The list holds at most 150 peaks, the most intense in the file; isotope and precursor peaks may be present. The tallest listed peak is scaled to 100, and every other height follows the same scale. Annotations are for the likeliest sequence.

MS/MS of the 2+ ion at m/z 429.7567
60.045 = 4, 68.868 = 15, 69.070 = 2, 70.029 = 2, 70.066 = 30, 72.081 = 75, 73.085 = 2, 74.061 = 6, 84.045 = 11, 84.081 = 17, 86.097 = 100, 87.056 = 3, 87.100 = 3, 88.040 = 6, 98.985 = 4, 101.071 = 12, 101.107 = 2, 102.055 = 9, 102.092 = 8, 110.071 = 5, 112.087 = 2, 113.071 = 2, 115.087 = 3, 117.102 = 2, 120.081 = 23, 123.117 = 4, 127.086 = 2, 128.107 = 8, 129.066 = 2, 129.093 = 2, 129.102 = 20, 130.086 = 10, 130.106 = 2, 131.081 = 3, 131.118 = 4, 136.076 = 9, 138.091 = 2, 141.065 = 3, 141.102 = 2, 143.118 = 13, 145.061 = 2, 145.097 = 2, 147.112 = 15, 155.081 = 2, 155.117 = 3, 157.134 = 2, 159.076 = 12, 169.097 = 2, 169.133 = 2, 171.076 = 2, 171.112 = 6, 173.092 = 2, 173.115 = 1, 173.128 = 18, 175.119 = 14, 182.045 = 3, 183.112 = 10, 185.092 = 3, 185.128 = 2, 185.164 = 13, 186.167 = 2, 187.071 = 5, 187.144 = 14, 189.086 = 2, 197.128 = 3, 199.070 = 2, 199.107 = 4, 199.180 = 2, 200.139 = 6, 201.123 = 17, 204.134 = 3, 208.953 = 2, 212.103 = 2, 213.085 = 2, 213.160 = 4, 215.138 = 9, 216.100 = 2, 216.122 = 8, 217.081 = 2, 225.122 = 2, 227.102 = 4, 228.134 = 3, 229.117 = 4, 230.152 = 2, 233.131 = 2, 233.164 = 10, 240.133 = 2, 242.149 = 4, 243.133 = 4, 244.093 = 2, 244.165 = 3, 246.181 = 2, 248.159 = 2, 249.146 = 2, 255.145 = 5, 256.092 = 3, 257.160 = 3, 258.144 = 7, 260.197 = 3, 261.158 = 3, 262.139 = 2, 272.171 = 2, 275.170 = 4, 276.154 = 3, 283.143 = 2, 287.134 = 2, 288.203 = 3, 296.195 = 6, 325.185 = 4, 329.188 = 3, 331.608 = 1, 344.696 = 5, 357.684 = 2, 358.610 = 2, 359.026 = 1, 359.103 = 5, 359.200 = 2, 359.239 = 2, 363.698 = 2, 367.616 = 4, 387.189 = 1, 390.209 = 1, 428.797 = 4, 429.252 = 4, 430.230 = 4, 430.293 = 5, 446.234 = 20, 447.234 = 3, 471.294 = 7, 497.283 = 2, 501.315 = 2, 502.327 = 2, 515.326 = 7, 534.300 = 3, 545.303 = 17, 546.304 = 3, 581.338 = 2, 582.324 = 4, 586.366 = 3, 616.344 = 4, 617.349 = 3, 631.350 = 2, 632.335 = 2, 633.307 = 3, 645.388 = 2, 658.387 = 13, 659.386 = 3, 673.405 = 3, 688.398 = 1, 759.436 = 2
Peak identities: y1 +R at 175.119, y2 +P at 272.171, y3 +S at 359.200, y4 +S at 446.234, y5 +V at 545.303, y6 +L at 658.387, y7 +T at 759.436, b2 +VT at 201.123, y2-NH3 at 255.145, b2-H2O at 183.112, b3-H2O at 296.195, a2 at 173.128, SP internal at 185.092, LV-CO internal at 185.164, TL-CO internal at 187.144, TL-H2O internal at 197.128, LV internal at 213.160, TL internal at 215.138, immonium S at 60.045, immonium P at 70.066, immonium V at 72.081, immonium T at 74.061, immonium L/I at 86.097, immonium R-NH3 at 112.087, immonium V M+1 at 73.085, immonium L/I M+1 at 87.100, LV-CO internal M+1 at 186.167, y4 M+1 at 447.234, y5 M+1 at 546.304, y6 M+1 at 659.386
First choice: VTLVSSPR, almost certain, 99%
Formula: C37H67N11O12
Calculated mass: 857.4971 Da
Mass error: +2.1 ppm
Share of listed intensity explained: 45%
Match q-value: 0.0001
Protein match: Envoplakin (evplb, A0AC58J0P1)
Location: 411-418
Observed mass: 857.499 Da

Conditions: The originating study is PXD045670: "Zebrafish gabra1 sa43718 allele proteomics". Species of origin: Danio rerio. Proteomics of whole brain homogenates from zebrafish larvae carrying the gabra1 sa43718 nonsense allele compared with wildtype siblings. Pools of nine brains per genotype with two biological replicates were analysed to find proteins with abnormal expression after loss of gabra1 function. Conditions of this sample: material: whole brain homogenate. Protease: trypsin. Run on Q Exactive.